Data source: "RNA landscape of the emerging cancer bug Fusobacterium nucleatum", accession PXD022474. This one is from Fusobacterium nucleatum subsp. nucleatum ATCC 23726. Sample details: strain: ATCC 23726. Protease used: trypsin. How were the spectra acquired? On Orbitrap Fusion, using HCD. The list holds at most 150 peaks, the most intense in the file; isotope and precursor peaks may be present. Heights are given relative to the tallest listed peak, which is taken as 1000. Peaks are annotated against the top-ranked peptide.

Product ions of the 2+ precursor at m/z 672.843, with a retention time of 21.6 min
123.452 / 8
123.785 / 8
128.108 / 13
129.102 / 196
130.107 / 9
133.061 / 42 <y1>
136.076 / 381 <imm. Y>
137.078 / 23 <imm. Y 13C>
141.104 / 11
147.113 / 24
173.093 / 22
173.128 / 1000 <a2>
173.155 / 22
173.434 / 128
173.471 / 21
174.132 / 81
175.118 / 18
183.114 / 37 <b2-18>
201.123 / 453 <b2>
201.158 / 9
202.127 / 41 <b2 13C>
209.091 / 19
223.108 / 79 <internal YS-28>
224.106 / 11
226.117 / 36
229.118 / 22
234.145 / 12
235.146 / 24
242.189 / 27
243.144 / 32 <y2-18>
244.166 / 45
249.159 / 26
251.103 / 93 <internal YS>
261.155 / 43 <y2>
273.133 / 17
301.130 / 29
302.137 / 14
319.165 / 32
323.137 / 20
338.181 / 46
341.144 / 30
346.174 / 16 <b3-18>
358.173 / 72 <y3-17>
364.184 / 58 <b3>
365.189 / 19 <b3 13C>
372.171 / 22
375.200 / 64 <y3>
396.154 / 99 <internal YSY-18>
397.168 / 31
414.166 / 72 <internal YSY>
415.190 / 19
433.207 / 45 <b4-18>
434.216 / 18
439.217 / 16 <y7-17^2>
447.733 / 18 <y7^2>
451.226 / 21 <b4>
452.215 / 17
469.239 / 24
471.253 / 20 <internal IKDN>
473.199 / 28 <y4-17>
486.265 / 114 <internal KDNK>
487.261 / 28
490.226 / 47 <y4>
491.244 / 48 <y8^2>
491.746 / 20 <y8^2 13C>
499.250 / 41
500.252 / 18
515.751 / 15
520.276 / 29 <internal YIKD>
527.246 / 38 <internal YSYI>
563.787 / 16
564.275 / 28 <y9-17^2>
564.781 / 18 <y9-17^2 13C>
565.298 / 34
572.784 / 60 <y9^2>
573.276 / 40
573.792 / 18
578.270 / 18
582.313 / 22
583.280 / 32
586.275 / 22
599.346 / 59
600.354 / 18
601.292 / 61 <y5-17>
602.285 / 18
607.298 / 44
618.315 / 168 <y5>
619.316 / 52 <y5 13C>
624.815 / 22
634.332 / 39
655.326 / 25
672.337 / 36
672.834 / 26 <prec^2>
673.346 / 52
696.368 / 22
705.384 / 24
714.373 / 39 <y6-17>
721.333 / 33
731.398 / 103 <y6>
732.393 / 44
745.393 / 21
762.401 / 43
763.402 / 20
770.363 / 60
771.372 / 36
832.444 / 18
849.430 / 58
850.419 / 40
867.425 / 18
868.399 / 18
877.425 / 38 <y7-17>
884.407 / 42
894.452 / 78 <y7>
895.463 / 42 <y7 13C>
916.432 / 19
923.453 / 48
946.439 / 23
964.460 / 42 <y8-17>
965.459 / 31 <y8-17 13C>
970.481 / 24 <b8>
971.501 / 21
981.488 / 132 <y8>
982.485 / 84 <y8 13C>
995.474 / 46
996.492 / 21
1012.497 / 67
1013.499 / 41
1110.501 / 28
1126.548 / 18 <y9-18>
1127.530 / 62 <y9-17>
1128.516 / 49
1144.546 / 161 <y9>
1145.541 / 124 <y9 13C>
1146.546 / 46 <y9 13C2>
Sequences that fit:
1. TVYSYIKDNKN	high, 99%
Monoisotopic mass: 1343.6721 Da
Cleavages seen: 9 of 10
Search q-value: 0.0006
Stretches of unproven order: T1-V2